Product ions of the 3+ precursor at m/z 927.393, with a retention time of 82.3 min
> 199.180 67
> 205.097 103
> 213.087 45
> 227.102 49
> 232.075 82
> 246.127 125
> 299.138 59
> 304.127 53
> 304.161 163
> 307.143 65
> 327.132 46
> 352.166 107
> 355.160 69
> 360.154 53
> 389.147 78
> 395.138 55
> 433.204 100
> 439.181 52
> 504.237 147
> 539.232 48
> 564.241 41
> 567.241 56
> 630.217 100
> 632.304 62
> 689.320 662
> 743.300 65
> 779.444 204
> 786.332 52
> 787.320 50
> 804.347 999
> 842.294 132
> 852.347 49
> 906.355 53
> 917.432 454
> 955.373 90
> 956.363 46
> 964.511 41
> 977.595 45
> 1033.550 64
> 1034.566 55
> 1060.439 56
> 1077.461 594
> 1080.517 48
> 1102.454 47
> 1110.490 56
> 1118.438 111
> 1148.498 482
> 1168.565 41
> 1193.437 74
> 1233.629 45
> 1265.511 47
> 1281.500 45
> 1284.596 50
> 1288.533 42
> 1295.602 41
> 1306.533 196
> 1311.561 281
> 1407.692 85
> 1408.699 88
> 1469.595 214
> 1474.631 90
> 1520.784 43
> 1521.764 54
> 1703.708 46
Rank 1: GFFPDPEQC(cam)DLYYAC(cam)IDGQAEER, 99%
PTMs: carbamidomethylation on C9 and carbamidomethylation on C15
Theoretical neutral mass: 2779.1530 Da
Bonds covered: 16 of 22
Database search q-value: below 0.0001
Order not fixed by the main ion series: G1-F2, P4-D5, E7-D10, E22-R23
Ion assignments:
- 205.097: b2
- 213.087: int(PD)
- 227.102: int(PE)
- 232.075: int(AC(cam))
- 299.138: int(YY-CO)
- 304.161: y2
- 327.132: int(YY)
- 352.166: b3
- 355.160: int(PEQ)
- 360.154: int(FPD)
- 389.147: int(C(cam)DL)
- 395.138: int(YAC(cam))
- 433.204: y3
- 439.181: int(PDPE)
- 504.237: y4
- 539.232: y9^2
- 564.241: b5
- 567.241: int(PDPEQ)
- 630.217: int(PEQC(cam)D)
- 632.304: y5
- 689.320: y6
- 743.300: int(PEQC(cam)DL)
- 786.332: y7-H2O
- 787.320: y7-NH3
- 804.347: y7
- 917.432: y8
- 1060.439: y17^2
- 1077.461: y9
- 1148.498: y10
- 1193.437: b10
- 1288.533: y21^2
- 1306.533: b11
- 1311.561: y11
- 1469.595: b12
- 1474.631: y12
- 1703.708: b14

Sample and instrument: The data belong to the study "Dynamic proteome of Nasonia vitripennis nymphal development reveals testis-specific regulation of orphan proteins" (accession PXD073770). The sample originates from Nasonia vitripennis. Protease: trypsin. These spectra were measured on Q Exactive HF.